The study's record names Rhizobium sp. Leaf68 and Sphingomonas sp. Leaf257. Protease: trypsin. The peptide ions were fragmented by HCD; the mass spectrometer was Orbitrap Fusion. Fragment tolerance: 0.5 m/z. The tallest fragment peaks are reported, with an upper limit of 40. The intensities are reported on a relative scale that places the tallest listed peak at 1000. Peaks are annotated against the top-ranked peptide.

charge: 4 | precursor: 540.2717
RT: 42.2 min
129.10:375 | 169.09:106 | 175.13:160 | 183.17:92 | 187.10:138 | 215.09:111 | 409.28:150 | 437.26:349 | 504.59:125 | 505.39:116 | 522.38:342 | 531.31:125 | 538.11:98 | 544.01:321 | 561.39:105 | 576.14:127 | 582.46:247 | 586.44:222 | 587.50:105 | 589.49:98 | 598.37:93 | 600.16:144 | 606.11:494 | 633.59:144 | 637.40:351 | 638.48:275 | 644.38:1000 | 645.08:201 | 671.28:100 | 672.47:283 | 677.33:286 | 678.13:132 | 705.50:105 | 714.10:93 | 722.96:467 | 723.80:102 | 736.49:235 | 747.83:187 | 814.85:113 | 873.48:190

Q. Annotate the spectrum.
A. b2 129.10; y1 175.13; y3 409.28; y4 522.38; y16³⁺ 544.01; y17³⁺ 582.46; y11²⁺ or b7 586.44; y18³⁺ 606.11; y5 637.40; y13²⁺ 672.47; y14-H2O²⁺ 714.10; y14²⁺ 722.96; y6 736.49; y7 873.48

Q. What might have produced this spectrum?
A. GAVDADGKTGDGAGLHVDLPHR [very high, 99%]